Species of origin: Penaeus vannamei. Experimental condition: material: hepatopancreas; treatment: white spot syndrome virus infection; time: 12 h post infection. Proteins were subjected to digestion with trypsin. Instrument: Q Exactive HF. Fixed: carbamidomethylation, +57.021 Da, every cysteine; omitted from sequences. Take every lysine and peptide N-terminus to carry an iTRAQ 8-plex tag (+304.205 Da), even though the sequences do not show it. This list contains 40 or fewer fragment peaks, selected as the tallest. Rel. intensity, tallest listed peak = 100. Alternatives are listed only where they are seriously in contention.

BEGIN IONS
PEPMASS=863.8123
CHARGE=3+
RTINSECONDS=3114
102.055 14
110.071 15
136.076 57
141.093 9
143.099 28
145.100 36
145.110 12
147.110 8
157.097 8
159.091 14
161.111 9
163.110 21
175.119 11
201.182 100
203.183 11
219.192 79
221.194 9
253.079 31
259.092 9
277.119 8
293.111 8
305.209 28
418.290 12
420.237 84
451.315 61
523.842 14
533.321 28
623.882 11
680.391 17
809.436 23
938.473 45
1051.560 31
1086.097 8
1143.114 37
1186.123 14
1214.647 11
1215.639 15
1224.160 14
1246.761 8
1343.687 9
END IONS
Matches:
#1 DIFEEIYEAEYKK [confident, 99%]
PTMs: only the fixed ones | Calculated monoisotopic mass: 2588.4142 Da | Error: +0.3 ppm | Share of listed intensity explained: 44% | Backbone bonds with an ion: 9 of 12 | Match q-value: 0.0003 | Protein match: Isocitrate dehydrogenase [NADP] (C7M84_023456, A0A3R7SZS6) | Species: Penaeus vannamei
Peak annotations: 102.055: E immonium | 136.076: Y immonium | 259.092: EE internal | 277.119: FE internal | 293.111: YE internal | 420.237: b1 | 451.315: y1 | 523.842: y3^2 | 533.321: b2 | 623.882: y5^2 | 680.391: b3 | 809.436: b4 | 938.473: b5 | 1051.560: b6 | 1246.761: y5 | 1343.687: b8